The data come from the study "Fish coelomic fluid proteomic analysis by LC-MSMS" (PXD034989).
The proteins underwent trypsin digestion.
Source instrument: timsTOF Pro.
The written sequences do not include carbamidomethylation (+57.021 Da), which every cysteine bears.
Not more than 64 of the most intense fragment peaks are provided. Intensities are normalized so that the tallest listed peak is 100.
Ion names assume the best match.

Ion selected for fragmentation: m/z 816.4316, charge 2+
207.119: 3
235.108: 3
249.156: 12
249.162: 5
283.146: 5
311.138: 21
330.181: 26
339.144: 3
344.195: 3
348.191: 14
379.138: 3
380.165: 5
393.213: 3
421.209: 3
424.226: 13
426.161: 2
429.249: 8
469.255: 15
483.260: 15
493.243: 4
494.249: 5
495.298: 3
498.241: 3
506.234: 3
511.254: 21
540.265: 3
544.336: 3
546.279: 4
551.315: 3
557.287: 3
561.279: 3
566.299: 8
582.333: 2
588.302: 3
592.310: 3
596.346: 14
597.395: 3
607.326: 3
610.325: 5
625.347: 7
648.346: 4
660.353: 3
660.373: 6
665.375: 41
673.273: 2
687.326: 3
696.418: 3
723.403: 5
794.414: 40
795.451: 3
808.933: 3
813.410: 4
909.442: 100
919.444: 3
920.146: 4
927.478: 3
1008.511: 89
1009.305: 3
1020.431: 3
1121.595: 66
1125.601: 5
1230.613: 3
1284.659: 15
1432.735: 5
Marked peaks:
469.255,y3
665.375,y5
794.414,y6
909.442,y7
1008.511,y8
1121.595,y9
1284.659,y10
348.191,b3
511.254,b4
723.403,b6
648.346,y5-17
330.181,b3-18
493.243,b4-18
483.260,a4
235.108,internal SF
311.138,internal FY
344.195,internal PVF
Match: LSFYLVDEPVFFR (confidence 99%)
Elemental formula: C81H114N16O20
Calculated mass: 1630.8395 Da
Mass error: +5.6 ppm
Bond coverage: 7 of 12
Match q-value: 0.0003
Protein: Pentraxin family member (LOC116063851, A0A8C9XYR2)
Protein positions: 88-100
Neutral mass: 1630.849 Da
Order not shown by the fragments: L1-F3, P9-V10, F11-R13